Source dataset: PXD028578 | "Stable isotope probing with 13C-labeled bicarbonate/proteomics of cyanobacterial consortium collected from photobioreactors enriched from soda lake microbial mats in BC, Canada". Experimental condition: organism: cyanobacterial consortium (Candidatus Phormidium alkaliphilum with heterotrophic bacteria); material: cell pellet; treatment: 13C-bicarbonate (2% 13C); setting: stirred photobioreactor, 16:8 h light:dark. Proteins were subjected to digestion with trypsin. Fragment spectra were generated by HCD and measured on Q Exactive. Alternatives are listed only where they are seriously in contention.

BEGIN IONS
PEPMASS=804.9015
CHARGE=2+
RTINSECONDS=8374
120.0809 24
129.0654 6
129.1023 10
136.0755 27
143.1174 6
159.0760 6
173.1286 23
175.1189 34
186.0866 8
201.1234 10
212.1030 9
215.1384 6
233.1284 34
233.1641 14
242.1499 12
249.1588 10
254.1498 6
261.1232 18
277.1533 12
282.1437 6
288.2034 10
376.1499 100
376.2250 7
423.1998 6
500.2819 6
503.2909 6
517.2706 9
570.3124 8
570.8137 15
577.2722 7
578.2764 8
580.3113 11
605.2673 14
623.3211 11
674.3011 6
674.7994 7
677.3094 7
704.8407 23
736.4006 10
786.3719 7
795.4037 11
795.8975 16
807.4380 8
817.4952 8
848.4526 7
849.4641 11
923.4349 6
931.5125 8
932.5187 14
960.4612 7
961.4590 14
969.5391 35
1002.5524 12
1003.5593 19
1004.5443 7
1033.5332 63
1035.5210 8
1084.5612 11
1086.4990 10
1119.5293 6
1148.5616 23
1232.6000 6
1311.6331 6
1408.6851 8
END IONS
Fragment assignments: 175.1189 y1 +R, 423.1998 y3 +TM(ox), 623.3211 y5 +TV, 736.4006 y6 +L, 807.4380 y7 +A, 1033.5332 y9 +PQ(deam), 517.2706 y9^2+, 1148.5616 y10 +D, 1311.6331 y11 +Y, 1408.6851 y12 +P, 704.8407 y12^2+, 201.1234 b2 +SL, 969.5391 y9-CH4SO, 1084.5612 y10-CH4SO, 173.1286 a2, 795.8975 precursor-H2O^2+, 376.1499 int PYD, 136.0755 Imm-Y
Call: SLPYDPQ(deam)ALTVTM(ox)R (confidence 95%)
Modified residues: deamidation on Q7 and oxidation on M13
Monoisotopic mass: 1607.7865 Da
Measured neutral mass: 1607.788 Da
Order not fixed by the main ion series: S1-L2, P6-Q7, T10-V11, T12-M13